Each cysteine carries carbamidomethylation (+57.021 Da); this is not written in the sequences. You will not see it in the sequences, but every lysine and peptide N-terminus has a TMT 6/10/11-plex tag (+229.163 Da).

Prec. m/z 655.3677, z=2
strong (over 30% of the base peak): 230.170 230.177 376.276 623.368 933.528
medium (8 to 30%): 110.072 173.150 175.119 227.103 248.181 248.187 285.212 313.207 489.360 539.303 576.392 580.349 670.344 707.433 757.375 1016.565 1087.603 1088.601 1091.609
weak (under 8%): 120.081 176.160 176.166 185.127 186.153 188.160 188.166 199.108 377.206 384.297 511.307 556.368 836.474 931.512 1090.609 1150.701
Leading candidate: M(+15.99)PEMSIK (very high, 99%)
Mods: oxidation on M1 | Molecular formula: C51[13C]8H102N10[15N]2O16S2 | Error: +1.6 ppm | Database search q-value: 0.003 | Source protein: Neuroblast differentiation-associated protein AHNAK (AHNAK, Q09666) | Observed mass: 1308.721 Da | Order taken from the database: none
Assignments:
230.170  intact tag
376.276  y1
377.206  b1
489.360  y2
539.303  b3-CH4SO
576.392  y3
623.368  precursor-CH4SO²⁺
670.344  b4-CH4SO
707.433  y4
757.375  b5-CH4SO
836.474  y5
933.528  y6

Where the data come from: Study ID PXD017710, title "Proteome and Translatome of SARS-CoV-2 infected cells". Sample origin: Homo sapiens. Experimental condition: run type: fraction series; material: cells; fraction: 6. Digest: trypsin. Spectra from Q Exactive HF, fragmentation method HCD.